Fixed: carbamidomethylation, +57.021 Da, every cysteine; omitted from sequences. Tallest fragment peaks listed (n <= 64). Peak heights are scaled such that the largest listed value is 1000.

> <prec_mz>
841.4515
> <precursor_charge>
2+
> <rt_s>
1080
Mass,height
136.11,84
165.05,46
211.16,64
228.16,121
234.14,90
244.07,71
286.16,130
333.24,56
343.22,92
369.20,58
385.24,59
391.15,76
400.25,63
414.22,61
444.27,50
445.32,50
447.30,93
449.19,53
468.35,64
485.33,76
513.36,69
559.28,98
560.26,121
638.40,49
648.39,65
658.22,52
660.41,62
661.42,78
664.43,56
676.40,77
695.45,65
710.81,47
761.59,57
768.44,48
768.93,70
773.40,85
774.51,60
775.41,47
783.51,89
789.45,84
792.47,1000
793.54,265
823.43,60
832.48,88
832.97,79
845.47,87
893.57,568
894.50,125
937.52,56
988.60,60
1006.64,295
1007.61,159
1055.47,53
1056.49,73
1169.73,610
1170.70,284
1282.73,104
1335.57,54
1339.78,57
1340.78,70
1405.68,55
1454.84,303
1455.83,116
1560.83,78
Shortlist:
#1 VQDGLYLTPGPHAVSK, firm, 99%
Chemical formula: C76H120N20O23
Error: +2.9 ppm
Backbone bonds with an ion: 12 of 15
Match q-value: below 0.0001
Protein match: Thiamine thiazole synthase (thi4, A9A485)
Ions assigned: 136.11 (imm(Y)); 211.16 (b2-NH3); 228.16 (b2); 234.14 (y2); 333.24 (y3); 343.22 (b3); 400.25 (b4); 447.30 (y9^2); 485.33 (a5); 513.36 (b5); 638.40 (y6); 648.39 (a6); 658.22 (b6-H2O); 661.42 (y13-H2O^2); 676.40 (b6); 695.45 (y7); 761.59 (a7); 768.44 (b15^2); 789.45 (b7); 792.47 (y8); 793.54 (y8+i); 832.48 (precursor-H2O^2); 893.57 (y9); 894.50 (y9+i); 988.60 (y10-H2O); 1006.64 (y10); 1007.61 (y10+i); 1169.73 (y11); 1170.70 (y11+i); 1282.73 (y12); 1339.78 (y13); 1454.84 (y14); 1455.83 (y14+i)

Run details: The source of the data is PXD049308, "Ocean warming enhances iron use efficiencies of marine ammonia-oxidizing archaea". Sample species: Nitrosopumilus maritimus SCM1. Recorded for this sample: strain: SCM1; material: whole cells; medium: trace metal clean medium with 1 mM ammonia. The digestion used trypsin. The experiment used Orbitrap Fusion as its mass spectrometer. Fragment m/z values are accurate only to about 0.5.